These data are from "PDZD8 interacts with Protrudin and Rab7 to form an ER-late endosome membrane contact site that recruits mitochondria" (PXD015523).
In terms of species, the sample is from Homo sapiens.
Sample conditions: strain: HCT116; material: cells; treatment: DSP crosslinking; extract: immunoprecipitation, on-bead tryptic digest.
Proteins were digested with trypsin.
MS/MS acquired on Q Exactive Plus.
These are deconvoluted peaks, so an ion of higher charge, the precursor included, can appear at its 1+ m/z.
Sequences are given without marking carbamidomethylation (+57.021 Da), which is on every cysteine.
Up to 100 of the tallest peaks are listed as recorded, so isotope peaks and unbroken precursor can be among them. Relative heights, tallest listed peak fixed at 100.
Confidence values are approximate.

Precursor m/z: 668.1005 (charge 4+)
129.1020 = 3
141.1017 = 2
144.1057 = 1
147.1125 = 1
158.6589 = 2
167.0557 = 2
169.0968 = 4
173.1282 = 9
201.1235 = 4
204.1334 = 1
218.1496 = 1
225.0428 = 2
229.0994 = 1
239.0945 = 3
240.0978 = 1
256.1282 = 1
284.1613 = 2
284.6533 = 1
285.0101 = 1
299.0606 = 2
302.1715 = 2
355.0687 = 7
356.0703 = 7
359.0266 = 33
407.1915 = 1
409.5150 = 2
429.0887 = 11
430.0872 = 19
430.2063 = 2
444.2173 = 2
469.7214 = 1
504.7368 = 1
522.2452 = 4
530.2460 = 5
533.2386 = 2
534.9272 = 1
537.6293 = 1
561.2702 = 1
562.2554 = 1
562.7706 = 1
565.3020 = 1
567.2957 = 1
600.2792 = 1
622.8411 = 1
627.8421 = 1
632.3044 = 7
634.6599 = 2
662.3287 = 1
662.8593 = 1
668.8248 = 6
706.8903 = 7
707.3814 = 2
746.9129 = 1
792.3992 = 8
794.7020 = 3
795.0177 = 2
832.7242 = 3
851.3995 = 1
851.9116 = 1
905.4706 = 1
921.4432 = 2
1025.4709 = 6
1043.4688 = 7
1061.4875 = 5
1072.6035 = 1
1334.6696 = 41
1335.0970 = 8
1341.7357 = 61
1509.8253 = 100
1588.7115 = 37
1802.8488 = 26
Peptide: VKDM(ox)AAPGTSSVPAPTAGNAEKLEIAK
Certainty: fairly confident
Chemical formula: C114H193N31O40S
Precursor error: -0.5 ppm
Matched intensity: 42%
Bond coverage: 11 of 26
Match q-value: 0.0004
Protein match: Probable ATP-dependent RNA helicase DDX46 (DDX46, Q7L014)
Location: 827-853
Precursor neutral mass: 2668.373 Da
Order taken from the database: V1-A5, P7-T9, T16-A17, G18-I25
Assigned peaks: y1-H2O 129.1020 | internal AP-CO 141.1017 | y1 147.1125 | internal AP 169.0968 | y2-NH3 201.1235 | y2 218.1496 | internal PGT 256.1282 | internal SVP 284.1613 | b9++ 444.2173 | b11-H2O++ 522.2452 | b5 561.2702 | y12++ 622.8411 | b6 632.3044 | y13-NH3++ 662.8593 | y14++ 706.8903 | b11 1061.4875 | y10 1072.6035 | y13 1341.7357 | y15 1509.8253